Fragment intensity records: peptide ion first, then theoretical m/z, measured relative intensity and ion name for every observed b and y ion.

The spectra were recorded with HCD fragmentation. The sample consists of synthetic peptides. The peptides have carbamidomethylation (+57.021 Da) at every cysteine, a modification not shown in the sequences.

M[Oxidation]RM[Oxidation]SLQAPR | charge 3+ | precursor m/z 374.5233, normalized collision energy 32
BEGIN PEAKS
136.589; 4 "y2++"
172.108; 3 "y3++"
175.119; 32 "y1"
226.093; 9 "b3++"
269.609; 10 "b4++"
272.172; 32 "y2"
304.144; 7 "b2"
343.209; 43 "y3"
451.179; 9 "b3"
471.267; 100 "y4"
538.211; 53 "b4"
584.352; 3 "y5"
651.295; 8 "b5"
671.383; 2 "y6"
END PEAKS

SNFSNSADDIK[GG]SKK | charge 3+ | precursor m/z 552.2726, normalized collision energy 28
BEGIN PEAKS
147.113; 5 "y1"
202.082; 52 "b2"
275.208; 3 "y2"
302.692; 2 "y4++"
349.151; 9 "b3"
359.235; 6 "y5++"
416.748; 3 "y6++"
436.183; 3 "b4"
474.261; 5 "y7++"
509.780; 12 "y8++"
553.296; 27 "y9++"
604.378; 6 "y4"
610.318; 58 "y10++"
653.833; 100 "y11++"
717.462; 4 "y5"
727.368; 95 "y12++"
784.389; 3 "y13++"
832.489; 3 "y6"
947.516; 5 "y7"
1018.553; 4 "y8"
1105.585; 3 "y9"
END PEAKS

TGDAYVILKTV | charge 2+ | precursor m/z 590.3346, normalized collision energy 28
BEGIN PEAKS
118.086; 9 "y1"
159.076; 36 "b2"
219.134; 74 "y2"
274.103; 100 "b3"
345.140; 64 "b4"
347.229; 81 "y3"
460.313; 53 "y4"
508.204; 55 "b5"
531.795; 17 "b10++"
573.397; 82 "y5"
607.272; 63 "b6"
672.465; 99 "y6"
720.356; 44 "b7"
833.440; 35 "b8"
835.529; 50 "y7"
906.566; 23 "y8"
961.535; 15 "b9"
1021.593; 22 "y9"
1062.583; 14 "b10"
1078.614; 12 "y10"
END PEAKS